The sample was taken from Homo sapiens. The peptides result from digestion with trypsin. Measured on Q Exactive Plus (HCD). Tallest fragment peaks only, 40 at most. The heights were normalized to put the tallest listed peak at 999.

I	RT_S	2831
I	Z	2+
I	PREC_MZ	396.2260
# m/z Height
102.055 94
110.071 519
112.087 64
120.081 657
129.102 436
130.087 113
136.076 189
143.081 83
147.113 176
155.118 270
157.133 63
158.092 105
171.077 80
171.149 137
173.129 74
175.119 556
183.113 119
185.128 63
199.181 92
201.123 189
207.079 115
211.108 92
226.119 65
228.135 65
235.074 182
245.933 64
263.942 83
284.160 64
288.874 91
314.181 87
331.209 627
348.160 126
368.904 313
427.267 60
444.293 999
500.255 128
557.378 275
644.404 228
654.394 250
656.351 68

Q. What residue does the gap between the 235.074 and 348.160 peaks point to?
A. The distance between the peaks is 113.086, which fits the residue mass of leucine or isoleucine (L/I), 113.084.

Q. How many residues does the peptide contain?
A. The peptide is 7 residues long.

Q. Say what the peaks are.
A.
imm. R-NH3 112.087
y1-NH3 158.092
b2-CH4SO 171.077
int(SI-CO) 173.129
y1 175.119
int(SI-H2O) 183.113
int(SI) 201.123
a2 207.079
b2 235.074
b3-CH4SO 284.160
y3-NH3 314.181
y3 331.209
b3 348.160
y4-NH3 427.267
y4 444.293
b5-H2O 500.255
y5 557.378
y6 644.404

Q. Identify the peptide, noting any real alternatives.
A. M[+15.9949]SILGVR (confidence 99%)

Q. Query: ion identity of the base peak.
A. Identity of m/z 444.293: y4 - the last 4 residues (LGVR), charge 1+.

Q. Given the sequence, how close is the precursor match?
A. The theoretical value, m/z 396.2258, yields a relative error of +0.4 ppm.

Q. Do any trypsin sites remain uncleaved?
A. None.

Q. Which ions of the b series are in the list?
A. b2 and b3.